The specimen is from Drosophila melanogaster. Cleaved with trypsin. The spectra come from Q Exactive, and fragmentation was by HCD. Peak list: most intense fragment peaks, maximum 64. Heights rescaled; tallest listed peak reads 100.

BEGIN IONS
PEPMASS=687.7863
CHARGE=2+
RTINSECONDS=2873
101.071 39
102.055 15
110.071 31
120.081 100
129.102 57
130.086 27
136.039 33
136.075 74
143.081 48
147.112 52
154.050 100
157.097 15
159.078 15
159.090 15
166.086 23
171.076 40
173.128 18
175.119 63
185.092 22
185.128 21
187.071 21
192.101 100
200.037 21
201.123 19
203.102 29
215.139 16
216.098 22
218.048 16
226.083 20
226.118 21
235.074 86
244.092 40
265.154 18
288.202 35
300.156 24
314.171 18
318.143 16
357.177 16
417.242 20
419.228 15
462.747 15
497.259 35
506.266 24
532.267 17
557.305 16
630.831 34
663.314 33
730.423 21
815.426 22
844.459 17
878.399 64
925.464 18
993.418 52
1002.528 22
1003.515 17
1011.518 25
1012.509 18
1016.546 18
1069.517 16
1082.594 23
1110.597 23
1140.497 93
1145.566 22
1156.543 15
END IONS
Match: SM[Oxidation]FDSQMDELR (0.99)
Molecular formula: C55H87N15O22S2; Precursor mass error: -0.8 ppm; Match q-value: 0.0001; From protein: Kinesin heavy chain (Khc, P17210); Position in protein: 720-730; Organism: Drosophila melanogaster; Precursor neutral mass: 1373.558 Da
Interpreted peaks:
| m/z | ion |
|---|---|
| 175.119 | y_1 +R |
| 288.202 | y_2 +L |
| 417.242 | y_3 +E |
| 532.267 | y_4 +D |
| 663.314 | y_5 +M |
| 878.399 | y_7 +SQ |
| 993.418 | y_8 +D |
| 1140.497 | y_9 +F |
| 235.074 | b_2 +SM[Oxidation] |
| 171.076 | b_2-CH4SO |
| 318.143 | b_3-CH4SO |
| 101.071 | imm(Q) |
| 102.055 | imm(E) |
| 120.081 | imm(F) |